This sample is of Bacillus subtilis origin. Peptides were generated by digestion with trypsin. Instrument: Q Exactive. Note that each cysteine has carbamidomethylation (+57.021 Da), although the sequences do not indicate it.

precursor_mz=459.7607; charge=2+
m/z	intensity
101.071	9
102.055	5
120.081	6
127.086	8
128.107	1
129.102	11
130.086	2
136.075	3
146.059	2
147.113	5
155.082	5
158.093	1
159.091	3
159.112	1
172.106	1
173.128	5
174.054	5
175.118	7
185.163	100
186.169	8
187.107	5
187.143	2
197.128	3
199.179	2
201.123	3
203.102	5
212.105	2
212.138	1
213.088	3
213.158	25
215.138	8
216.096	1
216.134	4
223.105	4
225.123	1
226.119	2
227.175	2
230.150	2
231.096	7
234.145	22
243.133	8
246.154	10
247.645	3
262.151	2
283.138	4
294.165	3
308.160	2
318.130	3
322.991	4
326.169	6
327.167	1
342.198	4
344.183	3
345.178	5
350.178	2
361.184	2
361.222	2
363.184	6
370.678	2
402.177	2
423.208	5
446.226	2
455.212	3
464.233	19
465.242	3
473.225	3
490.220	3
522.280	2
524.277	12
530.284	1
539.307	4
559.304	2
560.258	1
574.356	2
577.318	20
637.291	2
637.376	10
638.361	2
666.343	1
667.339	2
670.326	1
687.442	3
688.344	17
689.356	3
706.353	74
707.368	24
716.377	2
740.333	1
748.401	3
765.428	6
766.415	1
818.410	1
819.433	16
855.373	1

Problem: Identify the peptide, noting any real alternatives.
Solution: VIEITESK 99%

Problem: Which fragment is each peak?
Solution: imm. E 102.055, y1-H2O+ 129.102, y1-NH3+ 130.086, y1+ 147.113, a2+ 185.163, a2+ isotope 186.169, int(IT-CO) 187.143, int(IT-H2O) 197.128, int(TE-CO) 203.102, b2+ 213.158, int(IT) 215.138, y2-H2O+ 216.134, int(IE-H2O) 225.123, int(TE) 231.096, y2+ 234.145, int(IE) 243.133, int(TES) 318.130, b3+ 342.198, y3-H2O+ 345.178, y3+ 363.184, y4-H2O+ 446.226, y4+ 464.233, int(EITE) 473.225, y5-H2O+ 559.304, y5+ 577.318, y6-H2O+ 688.344, y6+ 706.353, y7+ 819.433

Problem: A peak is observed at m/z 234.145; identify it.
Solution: The peak at m/z 234.145 is y2+: the last 2 residues (SK), charge 1+.

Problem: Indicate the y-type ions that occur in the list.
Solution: y1, y2, y3, y4, y5, y6 and y7.

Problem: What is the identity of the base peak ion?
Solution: For m/z 185.163, the assignment is a2+: the first 2 residues (VI), charge 1+, minus CO.